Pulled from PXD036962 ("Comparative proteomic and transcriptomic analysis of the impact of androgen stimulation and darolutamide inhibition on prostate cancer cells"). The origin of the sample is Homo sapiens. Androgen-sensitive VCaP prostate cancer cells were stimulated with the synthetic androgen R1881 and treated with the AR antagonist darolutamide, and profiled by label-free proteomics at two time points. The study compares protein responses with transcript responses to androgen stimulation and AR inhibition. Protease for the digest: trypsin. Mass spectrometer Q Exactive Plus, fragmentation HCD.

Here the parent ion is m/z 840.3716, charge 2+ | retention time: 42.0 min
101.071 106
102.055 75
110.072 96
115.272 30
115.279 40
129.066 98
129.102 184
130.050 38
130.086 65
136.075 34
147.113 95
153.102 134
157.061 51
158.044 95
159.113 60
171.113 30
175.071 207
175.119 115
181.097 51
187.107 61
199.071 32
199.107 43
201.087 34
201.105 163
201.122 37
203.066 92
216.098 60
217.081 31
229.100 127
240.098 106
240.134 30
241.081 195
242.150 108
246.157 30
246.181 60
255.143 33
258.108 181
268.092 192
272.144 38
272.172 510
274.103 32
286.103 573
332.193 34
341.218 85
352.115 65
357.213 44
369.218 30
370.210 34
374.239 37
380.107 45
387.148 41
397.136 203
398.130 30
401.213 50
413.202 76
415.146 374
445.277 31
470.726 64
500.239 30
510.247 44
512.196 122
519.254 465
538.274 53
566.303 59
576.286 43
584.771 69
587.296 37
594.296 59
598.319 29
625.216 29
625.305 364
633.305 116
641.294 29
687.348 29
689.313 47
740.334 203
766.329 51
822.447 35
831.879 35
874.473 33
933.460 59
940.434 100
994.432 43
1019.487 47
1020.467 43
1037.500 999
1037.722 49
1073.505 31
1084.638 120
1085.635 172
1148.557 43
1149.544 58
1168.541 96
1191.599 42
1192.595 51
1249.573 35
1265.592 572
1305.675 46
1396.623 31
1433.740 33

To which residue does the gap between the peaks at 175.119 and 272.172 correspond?
The two peaks differ by 97.053; this matches proline (P), residue mass 97.053.

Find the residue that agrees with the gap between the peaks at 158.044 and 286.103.
The peaks are 128.059 apart, matching glutamine (Q) with residue mass 128.059.

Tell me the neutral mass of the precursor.
It is 1678.729 Da, since (m/z − 1.00728) × 2 gives that value.

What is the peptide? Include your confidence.
(+27.99)-EQEPMPTVDSHEPR
Est. probability: 85%

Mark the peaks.
175.119 y(1), 272.172 y(2), 401.213 y(3), 538.274 y(4), 625.305 y(5), 740.334 y(6), 470.726 y(8)^2, 1037.500 y(9), 519.254 y(9)^2, 1168.541 y(10), 584.771 y(10)^2, 1265.592 y(11), 633.305 y(11)^2, 158.044 b(1), 286.103 b(2), 415.146 b(3), 512.196 b(4), 255.143 y(2)-NH3, 1019.487 y(9)-H2O, 1020.467 y(9)-NH3, 510.247 y(9)-H2O^2, 689.313 y(12)-NH3^2, 268.092 b(2)-H2O, 397.136 b(3)-H2O, 130.050 a(1), 258.108 a(2), 387.148 a(3), 171.113 int PT-CO, 175.071 int DS-CO, 181.097 int PT-H2O, 199.107 int PT, 201.105 int PM-CO, 201.122 int TV, 203.066 int DS, 229.100 int PM, 413.202 int PTVD, 641.294 int PMPTVD, 101.071 Q immonium, 102.055 E immonium, 110.072 H immonium

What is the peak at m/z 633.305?
Ion y(11)^2 is the peak at m/z 633.305: the last 11 residues (PMPTVDSHEPR), charge 2+.

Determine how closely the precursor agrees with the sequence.
Compared with the calculated m/z (840.3701), the error amounts to +1.8 ppm.

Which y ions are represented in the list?
y1, y2, y3, y4, y5, y6, y8, y9, y10 and y11.